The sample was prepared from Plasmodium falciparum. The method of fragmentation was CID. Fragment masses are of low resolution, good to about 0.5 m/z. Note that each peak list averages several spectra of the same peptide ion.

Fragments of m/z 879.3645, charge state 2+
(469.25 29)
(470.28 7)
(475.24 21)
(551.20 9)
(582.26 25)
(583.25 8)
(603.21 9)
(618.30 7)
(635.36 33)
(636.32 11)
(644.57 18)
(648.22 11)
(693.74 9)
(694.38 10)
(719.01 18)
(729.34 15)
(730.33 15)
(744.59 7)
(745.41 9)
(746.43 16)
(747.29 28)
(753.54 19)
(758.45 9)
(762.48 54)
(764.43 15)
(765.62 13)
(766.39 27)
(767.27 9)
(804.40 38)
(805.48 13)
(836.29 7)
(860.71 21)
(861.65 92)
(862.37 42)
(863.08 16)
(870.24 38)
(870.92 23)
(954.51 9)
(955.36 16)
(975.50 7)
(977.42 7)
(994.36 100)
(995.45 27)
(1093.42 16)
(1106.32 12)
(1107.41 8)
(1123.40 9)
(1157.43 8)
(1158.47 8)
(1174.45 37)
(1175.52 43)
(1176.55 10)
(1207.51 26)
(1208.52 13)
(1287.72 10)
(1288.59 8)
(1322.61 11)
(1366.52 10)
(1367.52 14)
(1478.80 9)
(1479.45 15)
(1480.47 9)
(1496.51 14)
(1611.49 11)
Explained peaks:
* 475.24 = y4+
* 635.36 = y5+ +C(+57.02)
* 766.39 = y6+ +M
* 994.36 = y8+ +NN
* 1093.42 = y9+ +V
* 1207.51 = y10+ +N
* 1322.61 = y11+ +D
* 719.01 = y12++ +N
* 762.48 = y13++ +S
* 836.29 = y14++ +F
* 551.20 = b5+
* 764.43 = b7+ +NV
* 1123.40 = b10+ +NNM
* 1496.51 = b13+ +C(+57.02)NV
* 1611.49 = b14+ +D
* 618.30 = y5-NH3+
* 977.42 = y8-NH3+
* 648.22 = b6-NH3+
* 747.29 = b7-NH3+
* 975.50 = b9-NH3+
* 1106.32 = b10-NH3+
* 870.24 = precursor-H2O++
* 636.32 = y5+ iso1
* 767.27 = y6+ iso1
* 995.45 = y8+ iso1
* 1107.41 = b10-NH3+ iso1
* 1208.52 = y10+ iso1
Sequence: SFSNDNVNNMC(+57.02)NVDK
Probability correct: 99%
Modifications: carbamidomethylation on C11 | Elemental formula: C69H108N22O28S2 | Monoisotopic mass: 1756.7145 Da | Explained intensity: 45% | Backbone bonds with an ion: 12 of 14 | Order not fixed by the main ion series: N12-V13